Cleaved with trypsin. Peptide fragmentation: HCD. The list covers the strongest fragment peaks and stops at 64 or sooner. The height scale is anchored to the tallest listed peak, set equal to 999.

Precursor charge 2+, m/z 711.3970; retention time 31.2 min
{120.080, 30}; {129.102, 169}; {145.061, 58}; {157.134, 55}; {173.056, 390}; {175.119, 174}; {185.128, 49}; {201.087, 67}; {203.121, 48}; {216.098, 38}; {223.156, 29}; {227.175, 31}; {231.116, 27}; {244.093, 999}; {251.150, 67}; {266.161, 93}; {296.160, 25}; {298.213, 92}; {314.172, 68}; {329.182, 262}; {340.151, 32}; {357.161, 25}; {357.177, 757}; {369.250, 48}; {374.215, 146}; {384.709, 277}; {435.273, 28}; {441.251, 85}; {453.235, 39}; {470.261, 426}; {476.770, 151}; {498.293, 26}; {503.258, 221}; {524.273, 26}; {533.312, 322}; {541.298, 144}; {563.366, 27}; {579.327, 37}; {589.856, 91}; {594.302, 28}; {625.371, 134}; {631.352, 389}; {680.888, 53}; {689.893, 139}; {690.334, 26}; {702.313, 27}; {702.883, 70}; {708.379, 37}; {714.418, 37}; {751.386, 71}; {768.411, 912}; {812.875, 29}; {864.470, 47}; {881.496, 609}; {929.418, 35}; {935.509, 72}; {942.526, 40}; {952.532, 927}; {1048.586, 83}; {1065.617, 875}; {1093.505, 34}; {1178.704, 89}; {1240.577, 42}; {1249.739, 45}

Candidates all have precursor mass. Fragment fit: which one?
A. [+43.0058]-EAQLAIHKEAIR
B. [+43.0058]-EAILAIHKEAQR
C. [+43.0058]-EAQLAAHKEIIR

Choose B, [+43.0058]-EAILAIHKEAQR.

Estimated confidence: 99%
Fragment matches: y1+ 175.12, y3+ 374.22, y4+ 503.26, y5+ 631.35, y6+ 768.41, y6++ 384.71, y7+ 881.50, y7++ 441.25, y8+ 952.53, y8++ 476.77, y9+ 1065.62, y9++ 533.31, y10+ 1178.70, y10++ 589.86, y11+ 1249.74, y11++ 625.37, b1+ 173.06, b2+ 244.09, b3+ 357.18, b4+ 470.26, b5+ 541.30, b9+ 1048.59, y6-NH3+ 751.39, y7-NH3+ 864.47, y8-NH3+ 935.51, a1+ 145.06, a2+ 216.10, a3+ 329.18, precursor-NH3++ 702.88, int(AI-CO) 157.13, int(AI) 185.13, int(EA) 201.09, int(IH-CO) 223.16, int(IL) 227.18, int(IH) 251.15, int(HK) 266.16, int(AIL) 298.21, int(AILA) 369.25, int(LAIH) 435.27